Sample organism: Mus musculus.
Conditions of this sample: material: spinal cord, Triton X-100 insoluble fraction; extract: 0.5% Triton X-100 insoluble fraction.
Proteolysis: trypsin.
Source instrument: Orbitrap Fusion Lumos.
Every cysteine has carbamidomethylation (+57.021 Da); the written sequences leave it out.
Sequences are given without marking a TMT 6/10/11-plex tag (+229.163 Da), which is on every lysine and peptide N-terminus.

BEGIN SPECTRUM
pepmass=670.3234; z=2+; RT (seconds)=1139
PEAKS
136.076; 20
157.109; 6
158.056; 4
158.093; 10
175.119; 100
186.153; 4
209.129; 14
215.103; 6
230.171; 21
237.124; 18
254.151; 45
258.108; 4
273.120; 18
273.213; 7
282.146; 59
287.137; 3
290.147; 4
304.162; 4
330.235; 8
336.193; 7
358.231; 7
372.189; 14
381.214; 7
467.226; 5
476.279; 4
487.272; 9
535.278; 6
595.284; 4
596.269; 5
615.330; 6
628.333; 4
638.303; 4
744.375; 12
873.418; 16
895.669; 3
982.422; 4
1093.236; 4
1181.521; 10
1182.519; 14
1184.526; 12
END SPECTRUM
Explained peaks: 175.12 y1+ | 230.17 intact tag | 136.08 immonium Y | 873.42 b5+ | 744.38 b4+ | 158.09 y1-NH3+ | 487.27 b2+ | 330.24 a1+ | 358.23 b1+ | 157.11 y1-H2O+ | 615.33 b3+ | 467.23 y3+ | 596.27 y4+ | 982.42 y7+ | 258.11 internal EQ | 304.16 y2+ | 287.14 y2-NH3+
First choice: QEQEEYER
Confidence: 0.99
Modifications: only the fixed ones
Molecular formula: C53[13C]4H87N14[15N]O22
Mass error: +5.1 ppm
Share of listed intensity explained: 47%
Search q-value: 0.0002
Protein: Unconventional myosin-Ig (Myo1g, Q5SUA5)
Location: 436-443
Species: Mus musculus
Neutral mass: 1338.632 Da
Order not fixed by the main ion series: none